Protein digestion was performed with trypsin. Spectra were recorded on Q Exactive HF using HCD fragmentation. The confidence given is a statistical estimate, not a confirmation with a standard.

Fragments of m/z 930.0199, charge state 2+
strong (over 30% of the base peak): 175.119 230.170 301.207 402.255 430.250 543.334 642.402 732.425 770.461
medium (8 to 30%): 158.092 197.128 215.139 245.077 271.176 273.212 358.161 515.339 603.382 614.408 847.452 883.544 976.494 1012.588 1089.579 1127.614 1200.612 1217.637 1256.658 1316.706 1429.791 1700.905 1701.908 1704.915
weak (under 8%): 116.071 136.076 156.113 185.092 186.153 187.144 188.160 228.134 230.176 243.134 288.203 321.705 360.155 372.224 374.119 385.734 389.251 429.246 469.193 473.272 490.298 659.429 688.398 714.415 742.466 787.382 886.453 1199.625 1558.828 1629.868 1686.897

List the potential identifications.
(tmt)-AELVQLEDEITTLR
P(correct): 99%

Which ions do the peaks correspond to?
y1 (175.12), y2 (288.20), y3 (389.25), y4 (490.30), y5 (603.38), y6 (732.43), y7 (847.45), y8 (976.49), y9 (1089.58), y10 (1217.64), y11 (1316.71), y12 (1429.79), y13 (1558.83), b1 (301.21), b2 (430.25), b3 (543.33), b4 (642.40), b5 (770.46), b6 (883.54), b7 (1012.59), b8 (1127.61), b9 (1256.66), y1-NH3 (158.09), y2-NH3 (271.18), y3-NH3 (372.22), y4-NH3 (473.27), y6-H2O (714.42), y10-H2O (1199.63), y10-NH3 (1200.61), a1 (273.21), a2 (402.26), a3 (515.34), a4 (614.41), a5 (742.47), int. IT-CO (187.14), int. IT-H2O (197.13), int. IT (215.14), int. VQ (228.13), int. EL (243.13), int. ED (245.08), int. LED (358.16), int. EDE (374.12), whole tag (230.17)